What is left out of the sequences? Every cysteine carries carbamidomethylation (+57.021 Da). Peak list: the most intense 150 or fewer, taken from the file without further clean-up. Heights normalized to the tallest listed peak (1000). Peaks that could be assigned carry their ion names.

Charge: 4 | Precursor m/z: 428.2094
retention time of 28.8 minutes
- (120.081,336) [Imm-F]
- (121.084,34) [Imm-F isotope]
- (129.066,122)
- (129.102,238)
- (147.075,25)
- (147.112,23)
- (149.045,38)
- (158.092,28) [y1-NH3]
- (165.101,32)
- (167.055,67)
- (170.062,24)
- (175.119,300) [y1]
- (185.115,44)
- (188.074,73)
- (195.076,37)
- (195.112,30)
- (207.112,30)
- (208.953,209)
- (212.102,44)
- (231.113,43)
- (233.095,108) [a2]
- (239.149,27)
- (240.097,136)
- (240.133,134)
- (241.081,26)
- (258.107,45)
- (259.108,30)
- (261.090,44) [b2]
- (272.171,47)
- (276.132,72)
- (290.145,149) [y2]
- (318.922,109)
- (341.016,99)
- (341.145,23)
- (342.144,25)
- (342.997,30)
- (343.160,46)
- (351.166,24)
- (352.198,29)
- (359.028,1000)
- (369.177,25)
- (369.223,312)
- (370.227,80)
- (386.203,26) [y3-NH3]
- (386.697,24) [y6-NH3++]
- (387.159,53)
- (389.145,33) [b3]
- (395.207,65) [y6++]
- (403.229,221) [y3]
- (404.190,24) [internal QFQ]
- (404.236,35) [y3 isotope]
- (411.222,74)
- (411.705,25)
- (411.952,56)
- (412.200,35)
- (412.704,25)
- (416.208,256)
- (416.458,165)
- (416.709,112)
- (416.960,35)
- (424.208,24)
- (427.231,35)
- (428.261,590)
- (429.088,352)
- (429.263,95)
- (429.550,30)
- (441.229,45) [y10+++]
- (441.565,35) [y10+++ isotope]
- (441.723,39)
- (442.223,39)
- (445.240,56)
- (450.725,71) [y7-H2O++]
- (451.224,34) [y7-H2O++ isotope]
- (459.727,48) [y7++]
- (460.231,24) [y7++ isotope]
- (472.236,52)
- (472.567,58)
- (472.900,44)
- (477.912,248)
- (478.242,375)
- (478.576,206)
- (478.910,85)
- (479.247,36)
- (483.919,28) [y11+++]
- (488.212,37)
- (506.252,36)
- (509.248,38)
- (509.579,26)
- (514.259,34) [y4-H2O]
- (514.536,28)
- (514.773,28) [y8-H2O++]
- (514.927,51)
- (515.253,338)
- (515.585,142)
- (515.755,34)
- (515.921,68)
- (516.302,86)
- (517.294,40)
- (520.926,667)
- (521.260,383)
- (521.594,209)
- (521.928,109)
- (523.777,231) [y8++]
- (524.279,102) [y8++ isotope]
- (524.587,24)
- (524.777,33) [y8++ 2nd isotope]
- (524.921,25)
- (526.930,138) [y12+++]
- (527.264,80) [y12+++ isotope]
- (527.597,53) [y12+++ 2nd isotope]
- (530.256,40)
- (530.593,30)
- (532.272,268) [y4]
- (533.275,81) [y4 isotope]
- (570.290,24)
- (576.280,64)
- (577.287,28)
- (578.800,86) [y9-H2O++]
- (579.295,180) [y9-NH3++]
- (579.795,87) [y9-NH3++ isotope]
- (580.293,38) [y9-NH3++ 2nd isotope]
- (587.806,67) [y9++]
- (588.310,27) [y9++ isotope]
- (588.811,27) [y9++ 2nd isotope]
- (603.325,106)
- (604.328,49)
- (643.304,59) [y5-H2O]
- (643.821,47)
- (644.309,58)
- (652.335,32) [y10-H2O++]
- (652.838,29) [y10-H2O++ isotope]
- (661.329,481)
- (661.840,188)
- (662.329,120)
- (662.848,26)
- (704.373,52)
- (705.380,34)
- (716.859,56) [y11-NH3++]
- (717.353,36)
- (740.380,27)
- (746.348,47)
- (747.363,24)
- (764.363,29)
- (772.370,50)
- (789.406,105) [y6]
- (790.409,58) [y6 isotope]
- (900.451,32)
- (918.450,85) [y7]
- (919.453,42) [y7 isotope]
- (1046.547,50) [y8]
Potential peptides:
* MEQFQKEKEELDR | 0.99
Modified residues: none | Molecular formula: C72H116N20O26S | From protein: Hsp90 co-chaperone Cdc37 (CDC37, Q16543) | Organism: Homo sapiens | Order not fixed by the main ion series: K8-E9

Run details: Sample: Homo sapiens. Digestion protease: trypsin. Method used for fragmentation: HCD.